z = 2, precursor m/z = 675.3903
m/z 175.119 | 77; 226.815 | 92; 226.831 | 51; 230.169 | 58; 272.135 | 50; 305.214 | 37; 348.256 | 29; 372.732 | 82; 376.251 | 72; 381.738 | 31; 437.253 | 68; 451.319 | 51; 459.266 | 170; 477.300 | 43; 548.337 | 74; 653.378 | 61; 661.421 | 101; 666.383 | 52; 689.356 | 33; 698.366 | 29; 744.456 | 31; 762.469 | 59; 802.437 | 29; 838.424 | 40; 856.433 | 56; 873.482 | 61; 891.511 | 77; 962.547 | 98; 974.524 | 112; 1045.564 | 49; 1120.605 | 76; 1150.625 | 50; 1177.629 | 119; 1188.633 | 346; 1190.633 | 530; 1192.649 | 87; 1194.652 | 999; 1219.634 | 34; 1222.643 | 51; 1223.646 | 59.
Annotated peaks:
175.119 → y1
459.266 → y4
689.356 → y6
802.437 → y7
873.482 → y8
974.524 → y9
376.251 → b1
477.300 → b2
548.337 → b3
661.421 → b4
762.469 → b5
891.511 → b6
962.547 → b7
272.135 → y2-NH3
744.456 → b5-H2O
348.256 → a1
666.383 → p-H2O(2+)
305.214 → tag ion
Match: [TMTpro]-ATALTEAVNR (firm, 99%)
Monoisotopic mass: 1348.7635 Da
Share of listed intensity explained: 29%
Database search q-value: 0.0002
Observed mass: 1348.766 Da

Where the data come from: enzyme=trypsin. Note that the instrument was Orbitrap Fusion Lumos.